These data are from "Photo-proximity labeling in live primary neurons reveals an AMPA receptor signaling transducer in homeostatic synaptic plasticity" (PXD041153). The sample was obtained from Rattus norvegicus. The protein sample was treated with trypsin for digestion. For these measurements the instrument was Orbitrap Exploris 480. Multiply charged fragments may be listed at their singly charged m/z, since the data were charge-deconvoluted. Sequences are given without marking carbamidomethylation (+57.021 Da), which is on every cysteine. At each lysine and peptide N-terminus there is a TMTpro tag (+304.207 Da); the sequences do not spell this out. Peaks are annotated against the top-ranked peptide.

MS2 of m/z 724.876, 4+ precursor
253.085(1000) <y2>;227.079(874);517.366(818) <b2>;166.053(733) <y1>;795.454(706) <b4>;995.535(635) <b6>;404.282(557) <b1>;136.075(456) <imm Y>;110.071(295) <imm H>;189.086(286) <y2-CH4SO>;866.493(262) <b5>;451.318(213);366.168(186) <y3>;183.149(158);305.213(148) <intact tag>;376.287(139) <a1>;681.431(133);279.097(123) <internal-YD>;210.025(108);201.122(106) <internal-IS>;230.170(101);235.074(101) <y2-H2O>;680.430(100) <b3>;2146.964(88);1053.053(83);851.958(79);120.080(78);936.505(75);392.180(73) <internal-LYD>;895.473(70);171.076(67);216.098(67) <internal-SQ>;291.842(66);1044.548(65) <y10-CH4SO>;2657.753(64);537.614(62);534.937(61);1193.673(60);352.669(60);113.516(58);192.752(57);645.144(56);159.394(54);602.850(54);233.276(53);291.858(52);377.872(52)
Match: VLYDAEISQIHQSVTDTNVILSM[Oxidation] (highly likely, 90%)
Mods: oxidation on M23 | Chemical formula: C120[13C]7H207N29[15N]2O43S | Monoisotopic mass: 2895.4860 Da | Share of listed intensity explained: 70% | Backbone bonds with an ion: 9 of 22 | Protein match: Keratin, type II cytoskeletal 2 epidermal (KRT2, P35908) | Protein positions: 315-337 | Measured neutral mass: 2895.475 Da | Order not fixed by the main ion series: I7-I20